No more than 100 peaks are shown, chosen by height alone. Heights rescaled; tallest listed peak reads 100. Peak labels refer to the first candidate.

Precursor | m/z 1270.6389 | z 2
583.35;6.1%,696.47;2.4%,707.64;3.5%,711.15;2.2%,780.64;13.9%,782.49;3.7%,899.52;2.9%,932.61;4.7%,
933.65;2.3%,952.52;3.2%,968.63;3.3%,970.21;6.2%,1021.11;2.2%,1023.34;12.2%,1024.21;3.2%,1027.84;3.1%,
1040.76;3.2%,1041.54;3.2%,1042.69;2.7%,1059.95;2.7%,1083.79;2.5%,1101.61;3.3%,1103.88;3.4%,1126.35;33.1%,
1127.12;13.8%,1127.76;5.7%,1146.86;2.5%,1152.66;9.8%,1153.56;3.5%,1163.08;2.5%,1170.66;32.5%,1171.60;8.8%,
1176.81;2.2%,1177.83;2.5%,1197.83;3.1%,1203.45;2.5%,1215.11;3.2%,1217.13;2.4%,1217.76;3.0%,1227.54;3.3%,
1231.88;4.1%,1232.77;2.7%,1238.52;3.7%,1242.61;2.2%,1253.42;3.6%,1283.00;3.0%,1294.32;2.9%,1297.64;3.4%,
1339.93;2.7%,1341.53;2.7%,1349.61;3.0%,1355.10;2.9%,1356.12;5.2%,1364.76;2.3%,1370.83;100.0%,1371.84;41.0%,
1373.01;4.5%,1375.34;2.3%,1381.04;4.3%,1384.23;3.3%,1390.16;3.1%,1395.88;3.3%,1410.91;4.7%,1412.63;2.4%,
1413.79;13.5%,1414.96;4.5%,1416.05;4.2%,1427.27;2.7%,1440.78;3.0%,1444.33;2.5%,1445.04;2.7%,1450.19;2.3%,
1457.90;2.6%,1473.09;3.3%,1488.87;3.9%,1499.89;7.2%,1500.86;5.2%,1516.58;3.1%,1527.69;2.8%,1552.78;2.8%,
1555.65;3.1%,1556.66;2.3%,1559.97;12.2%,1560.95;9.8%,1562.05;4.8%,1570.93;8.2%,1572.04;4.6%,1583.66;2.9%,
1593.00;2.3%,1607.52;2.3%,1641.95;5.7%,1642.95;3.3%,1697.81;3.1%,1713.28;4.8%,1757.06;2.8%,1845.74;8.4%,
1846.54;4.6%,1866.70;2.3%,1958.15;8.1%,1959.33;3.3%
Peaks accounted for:
| m/z | ion |
|---|---|
| 583.35 | y5 |
| 782.49 | y7 |
| 899.52 | b12 |
| 952.52 | b13-H2O |
| 1041.54 | b14 |
| 1042.69 | b14 isotope |
| 1152.66 | b15-H2O |
| 1153.56 | b15-H2O isotope |
| 1170.66 | b15 |
| 1171.60 | b15 isotope |
| 1176.81 | y11 |
| 1364.76 | b17 |
| 1370.83 | y13 |
| 1371.84 | y13 isotope |
| 1499.89 | y14 |
| 1500.86 | y14 isotope |
| 1570.93 | y15 |
| 1572.04 | y15 isotope |
| 1641.95 | y16 |
| 1642.95 | y16 isotope |
| 1958.15 | b23 |
| 1959.33 | b23 isotope |
Candidates, best first:
#1 VSDGAAGGAAAAAAEPPPPEAAQPPTLR | 90%
Modifications: none
Precursor error: -1.4 ppm
Matched intensity: 44%
Bond coverage: 7 of 27
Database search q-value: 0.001
From protein: Uncharacterized protein (CHLRE_01g034100v5, A0A2K3E733)
Protein positions: 1234-1261
Taxon: Chlamydomonas reinhardtii
Precursor neutral mass: 2539.263 Da
Residues the ladder does not order: V1-A12, P18-A21, A22-Q23, P24-R28

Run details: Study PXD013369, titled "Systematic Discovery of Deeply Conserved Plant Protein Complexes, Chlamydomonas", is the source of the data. The sample was obtained from Chlamydomonas reinhardtii. Experimental condition: run type: fraction series; strain: UTEX 2337 (cell wall-less); material: whole cells; extract: nuclear extract (CelLytic PN kit); method: size exclusion fractionation (BioSep-SEC-s4000), Orbitrap Fusion; fraction: 27. The proteins underwent trypsin digestion. The fragment scans are low resolution (about ±0.5 m/z).